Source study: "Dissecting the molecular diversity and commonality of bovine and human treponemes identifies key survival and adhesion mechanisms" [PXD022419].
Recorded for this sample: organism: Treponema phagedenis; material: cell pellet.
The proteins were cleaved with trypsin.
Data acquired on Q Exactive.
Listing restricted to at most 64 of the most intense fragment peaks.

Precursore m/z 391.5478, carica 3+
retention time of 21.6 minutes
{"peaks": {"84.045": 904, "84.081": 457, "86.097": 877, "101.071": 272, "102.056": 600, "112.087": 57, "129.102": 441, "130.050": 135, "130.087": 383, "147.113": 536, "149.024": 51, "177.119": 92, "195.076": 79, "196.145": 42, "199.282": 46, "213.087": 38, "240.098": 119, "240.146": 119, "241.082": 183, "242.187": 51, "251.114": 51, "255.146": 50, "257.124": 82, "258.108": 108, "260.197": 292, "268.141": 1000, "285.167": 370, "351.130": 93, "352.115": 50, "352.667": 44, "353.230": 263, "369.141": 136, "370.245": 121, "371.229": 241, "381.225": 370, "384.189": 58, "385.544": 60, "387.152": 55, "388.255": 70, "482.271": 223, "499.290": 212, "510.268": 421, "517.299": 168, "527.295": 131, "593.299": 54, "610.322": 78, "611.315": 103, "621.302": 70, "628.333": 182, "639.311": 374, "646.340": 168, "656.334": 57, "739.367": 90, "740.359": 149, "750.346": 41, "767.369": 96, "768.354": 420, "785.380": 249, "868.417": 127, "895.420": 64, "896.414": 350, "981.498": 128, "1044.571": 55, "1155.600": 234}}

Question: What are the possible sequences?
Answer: QRIEEEQLK (prob. 99%)

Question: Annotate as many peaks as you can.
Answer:
* 147.113 = y1
* 260.197 = y2
* 388.255 = y3
* 517.299 = y4
* 646.340 = y5
* 1044.571 = y8
* 285.167 = b2
* 527.295 = b4
* 656.334 = b5
* 785.380 = b6
* 129.102 = y1-H2O
* 130.087 = y1-NH3
* 242.187 = y2-H2O
* 370.245 = y3-H2O
* 371.229 = y3-NH3
* 499.290 = y4-H2O
* 628.333 = y5-H2O
* 268.141 = b2-NH3
* 381.225 = b3-NH3
* 510.268 = b4-NH3
* 255.146 = b4-H2O++
* 639.311 = b5-NH3
* 767.369 = b6-H2O
* 768.354 = b6-NH3
* 384.189 = b6-H2O++
* 895.420 = b7-H2O
* 896.414 = b7-NH3
* 101.071 = a1
* 385.544 = prec-H2O+++
* 240.098 = internal EQ-H2O
* 258.108 = internal EQ
* 369.141 = internal EEQ-H2O
* 387.152 = internal EEQ
* 84.045 = imm. E-H2O
* 84.081 = imm. K-NH3
* 86.097 = imm. L/I
* 102.056 = imm. E
* 112.087 = imm. R-NH3

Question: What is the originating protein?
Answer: Lipoprotein (TPHV1_20209, A0A0B7GVU3, Treponema phagedenis), residues 39 to 47; the same sequence is also encoded elsewhere (other genes: 1).

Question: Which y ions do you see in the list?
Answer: y1, y2, y3, y4, y5 and y8.

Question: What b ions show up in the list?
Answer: b2, b4, b5 and b6.

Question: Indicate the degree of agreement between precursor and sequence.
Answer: The deviation from the calculated m/z of 391.5472 is +1.6 ppm.